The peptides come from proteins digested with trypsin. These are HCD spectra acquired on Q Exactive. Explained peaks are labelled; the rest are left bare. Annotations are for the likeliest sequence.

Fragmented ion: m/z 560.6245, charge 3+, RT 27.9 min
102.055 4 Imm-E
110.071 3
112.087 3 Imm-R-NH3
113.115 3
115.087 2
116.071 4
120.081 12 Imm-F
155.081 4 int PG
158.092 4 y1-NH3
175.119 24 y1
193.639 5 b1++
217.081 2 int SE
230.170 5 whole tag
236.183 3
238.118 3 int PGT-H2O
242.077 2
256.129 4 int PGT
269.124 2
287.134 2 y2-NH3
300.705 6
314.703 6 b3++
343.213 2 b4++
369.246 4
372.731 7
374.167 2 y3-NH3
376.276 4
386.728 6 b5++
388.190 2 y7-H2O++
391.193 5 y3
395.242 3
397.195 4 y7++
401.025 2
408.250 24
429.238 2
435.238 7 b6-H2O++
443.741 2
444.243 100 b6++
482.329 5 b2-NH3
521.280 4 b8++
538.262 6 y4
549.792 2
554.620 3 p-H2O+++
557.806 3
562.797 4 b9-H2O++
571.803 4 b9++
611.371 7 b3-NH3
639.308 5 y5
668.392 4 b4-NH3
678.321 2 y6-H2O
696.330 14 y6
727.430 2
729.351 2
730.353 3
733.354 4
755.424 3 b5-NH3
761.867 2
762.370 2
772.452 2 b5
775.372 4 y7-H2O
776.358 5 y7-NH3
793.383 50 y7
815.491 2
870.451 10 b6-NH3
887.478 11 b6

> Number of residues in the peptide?
A total of 13 residues.

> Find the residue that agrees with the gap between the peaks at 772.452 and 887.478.
Measured gap 115.026 versus residue mass 115.027: a match to aspartate (D).

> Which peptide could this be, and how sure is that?
(tmt)-RLEGSDPGTFSER
Estimated confidence: 0.99

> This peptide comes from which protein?
BTB domain and CNC homolog 2 (Bach2, A0A8I6AMQ4), residues 800 to 812.

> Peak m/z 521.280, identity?
Peak at m/z 521.280, assigned b8++: the first 8 residues (RLEGSDPG), charge 2+.

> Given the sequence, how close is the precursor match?
The theoretical value, m/z 560.6232, yields a relative error of +2.3 ppm.

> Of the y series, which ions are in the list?
y1, y3, y4, y5, y6 and y7.